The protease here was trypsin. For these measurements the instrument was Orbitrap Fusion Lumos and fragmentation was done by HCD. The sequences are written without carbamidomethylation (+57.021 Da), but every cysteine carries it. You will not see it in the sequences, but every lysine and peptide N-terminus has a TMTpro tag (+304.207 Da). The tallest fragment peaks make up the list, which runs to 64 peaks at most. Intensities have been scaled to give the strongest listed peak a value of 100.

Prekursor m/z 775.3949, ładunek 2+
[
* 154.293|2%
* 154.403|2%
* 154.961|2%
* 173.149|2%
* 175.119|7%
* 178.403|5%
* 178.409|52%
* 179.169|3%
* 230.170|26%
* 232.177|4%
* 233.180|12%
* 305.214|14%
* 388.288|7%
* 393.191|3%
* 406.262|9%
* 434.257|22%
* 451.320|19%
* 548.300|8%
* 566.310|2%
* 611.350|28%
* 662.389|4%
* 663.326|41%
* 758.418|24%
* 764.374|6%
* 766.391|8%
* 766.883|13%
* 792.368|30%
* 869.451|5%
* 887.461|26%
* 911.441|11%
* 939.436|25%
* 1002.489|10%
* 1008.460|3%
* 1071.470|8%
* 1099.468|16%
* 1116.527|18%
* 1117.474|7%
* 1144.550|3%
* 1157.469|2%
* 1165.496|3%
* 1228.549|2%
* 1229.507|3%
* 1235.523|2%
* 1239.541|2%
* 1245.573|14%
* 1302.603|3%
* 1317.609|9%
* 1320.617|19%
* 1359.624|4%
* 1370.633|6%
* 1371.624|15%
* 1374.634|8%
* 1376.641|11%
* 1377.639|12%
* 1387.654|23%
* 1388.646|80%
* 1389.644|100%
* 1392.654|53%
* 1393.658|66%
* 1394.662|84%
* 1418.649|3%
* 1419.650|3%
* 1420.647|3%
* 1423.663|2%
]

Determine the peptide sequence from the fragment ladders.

Precursor at m/z 775.3949 and 2+, hence neutral mass 1548.775 Da.

y ladder from the C-terminus, baseline water + proton = 19.018:
y1 451.320: +432.302 = K(+304.21)
y2 611.350: +160.030 = C(+57.02)
y3 758.418: +147.068 = F
y4 887.461: +129.043 = E
y5 1002.489: +115.028 = D
y6 1116.527: +114.038 = N
From the final y ion to the whole peptide (MH+): 433.26 = E with the terminal +304.21

b ions read from the N-terminal end; the starting point is a proton (1.007):
b1 434.257: +433.250 = E with the terminal +304.21
b2 548.300: +114.043 = N
b3 663.326: +115.026 = D
b4 792.368: +129.042 = E
b5 939.436: +147.068 = F
b6 1099.468: +160.032 = C(+57.02)
From the final b ion to the full peptide (MH+, water subtracted): 432.30 = K(+304.21)

The matched peptide is ENDEFCK, calculated mass 1548.774 Da.

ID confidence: 99%
Interpreted peaks: 663.326 -> b3, 792.368 -> b4, 611.350 -> y2, 887.461 -> y4, 939.436 -> b5, 758.418 -> y3, 434.257 -> b1, 451.320 -> y1, 1116.527 -> y6, 1099.468 -> b6, 305.214 -> intact tag, 766.883 -> precursor-NH3++, 911.441 -> a5, 1002.489 -> y5, 406.262 -> a1, 548.300 -> b2, 766.391 -> precursor-H2O++, 1071.470 -> a6, 764.374 -> a4, 869.451 -> y4-H2O